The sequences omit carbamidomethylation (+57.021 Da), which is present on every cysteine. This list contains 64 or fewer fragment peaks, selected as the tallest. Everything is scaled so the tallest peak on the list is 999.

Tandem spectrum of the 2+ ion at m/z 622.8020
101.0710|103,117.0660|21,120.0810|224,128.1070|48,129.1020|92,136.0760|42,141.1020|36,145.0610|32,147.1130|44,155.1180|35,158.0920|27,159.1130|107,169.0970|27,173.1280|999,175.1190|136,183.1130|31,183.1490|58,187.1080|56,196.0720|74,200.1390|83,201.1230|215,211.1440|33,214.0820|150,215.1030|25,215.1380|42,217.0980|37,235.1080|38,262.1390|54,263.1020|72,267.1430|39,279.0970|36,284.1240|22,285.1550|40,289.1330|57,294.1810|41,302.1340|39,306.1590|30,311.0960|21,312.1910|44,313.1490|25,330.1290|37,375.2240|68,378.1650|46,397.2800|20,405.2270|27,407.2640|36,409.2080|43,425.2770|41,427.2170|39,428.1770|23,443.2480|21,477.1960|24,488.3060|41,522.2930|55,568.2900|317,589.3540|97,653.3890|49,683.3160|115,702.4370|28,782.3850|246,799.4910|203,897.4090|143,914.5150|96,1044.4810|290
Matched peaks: 175.1190: y1 +R; 306.1590: y2 +M; 405.2270: y3 +V; 568.2900: y4 +Y; 683.3160: y5 +D; 782.3850: y6 +V; 897.4090: y7 +D; 1044.4810: y8 +F; 201.1230: b2 +TV; 158.0920: y1-17; 289.1330: y2-17; 183.1130: b2-18; 173.1280: a2; 187.1080: DV-28 internal; 215.1030: DV internal; 235.1080: FD-28 internal; 263.1020: FD internal; 279.0970: DY internal; 330.1290: DVD internal; 378.1650: VDY internal; 477.1960: FDVD internal; 120.0810: imm F; 136.0760: imm Y
Potential peptides:
1. TVFDVDYVMR (prob. 99%)
Modified residues: none
Precursor error: -1.0 ppm
Intensity explained: 59%
Bond coverage: 8 of 9
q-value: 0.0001
Protein: Carbamoyl phosphate synthase arginine-specific large chain, mitochondrial (arg-3, Q7SH52)
Neutral mass: 1243.589 Da
Residues the ladder does not order: T1-V2

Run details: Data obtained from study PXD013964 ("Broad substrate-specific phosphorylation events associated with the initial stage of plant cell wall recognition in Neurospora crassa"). The sample was sourced from Neurospora crassa. Experimental condition: strain: FGSC 2489; genotype: wild type; medium: Vogel's salts, pre-grown on 2% sucrose; treatment: glucomannodextrins; dose: 2 mM; time: 2 minute. The protein sample was treated with trypsin for digestion. The spectra were recorded on Q Exactive.